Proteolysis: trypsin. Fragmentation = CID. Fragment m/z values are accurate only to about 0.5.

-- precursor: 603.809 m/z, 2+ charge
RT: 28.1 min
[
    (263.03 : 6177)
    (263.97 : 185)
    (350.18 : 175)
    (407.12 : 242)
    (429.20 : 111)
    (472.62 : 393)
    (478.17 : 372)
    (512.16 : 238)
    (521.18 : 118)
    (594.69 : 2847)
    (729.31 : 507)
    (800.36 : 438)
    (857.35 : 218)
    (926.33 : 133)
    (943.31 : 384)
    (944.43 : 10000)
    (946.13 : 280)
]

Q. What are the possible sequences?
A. (itraq8)-GFGYAGSPF
Reliability: 99%

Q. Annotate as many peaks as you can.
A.
* 263.03 = y2
* 350.18 = y3
* 407.12 = y4
* 478.17 = y5
* 594.69 = prec-H2O++
* 729.31 = b4
* 800.36 = b5
* 857.35 = b6
* 926.33 = b7-H2O
* 944.43 = b7

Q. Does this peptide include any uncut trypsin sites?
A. No missed sites.

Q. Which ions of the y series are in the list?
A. y2, y3, y4 and y5.